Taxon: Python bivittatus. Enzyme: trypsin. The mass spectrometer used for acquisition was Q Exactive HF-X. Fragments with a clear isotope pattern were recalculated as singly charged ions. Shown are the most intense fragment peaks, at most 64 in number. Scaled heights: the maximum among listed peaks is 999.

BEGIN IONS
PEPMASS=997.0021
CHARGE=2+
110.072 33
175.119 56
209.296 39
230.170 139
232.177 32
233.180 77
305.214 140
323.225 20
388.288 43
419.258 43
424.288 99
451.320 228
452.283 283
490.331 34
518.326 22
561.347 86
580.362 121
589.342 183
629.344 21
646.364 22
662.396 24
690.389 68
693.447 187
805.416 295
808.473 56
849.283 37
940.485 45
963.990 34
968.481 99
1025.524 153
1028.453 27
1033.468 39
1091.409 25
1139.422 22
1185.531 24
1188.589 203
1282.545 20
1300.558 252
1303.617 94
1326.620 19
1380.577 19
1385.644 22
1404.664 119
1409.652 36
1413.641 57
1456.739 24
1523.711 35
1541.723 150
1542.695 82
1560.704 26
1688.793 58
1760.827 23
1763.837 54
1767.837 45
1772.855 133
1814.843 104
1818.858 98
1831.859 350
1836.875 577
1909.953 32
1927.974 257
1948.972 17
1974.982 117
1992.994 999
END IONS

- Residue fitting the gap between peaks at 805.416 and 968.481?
  Gap 163.065: tyrosine (Y), residue mass 163.063.

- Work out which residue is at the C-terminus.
  It is lysine (K).

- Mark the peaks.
  110.072: imm H
305.214: intact tag
424.288: a1
451.320: y1
452.283: b1
561.347: a2
580.362: y2
589.342: b2
662.396: a3
690.389: b3
693.447: y3
805.416: b4
808.473: y4
940.485: a5
968.481: b5
1025.524: y6
1185.531: b7
1188.589: y7
1282.545: b8-H2O
1300.558: b8
1303.617: y8
1385.644: a9
1404.664: y9
1413.641: b9
1523.711: y10-H2O
1541.723: y10
1542.695: b10
1992.994: parent

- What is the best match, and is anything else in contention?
    (tmtpro)-FHTDYGC(cam)DIEK(tmtpro) (99%)

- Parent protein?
  Sushi domain-containing protein 2 isoform X1 (SUSD2, A0A9F2R7U5), residues 323 to 333.

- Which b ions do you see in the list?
  b1, b2, b3, b4, b5, b7, b8, b9 and b10.

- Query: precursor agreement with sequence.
  Compared with the calculated m/z (997.0027), the error amounts to -0.6 ppm.

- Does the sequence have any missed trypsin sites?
  Zero.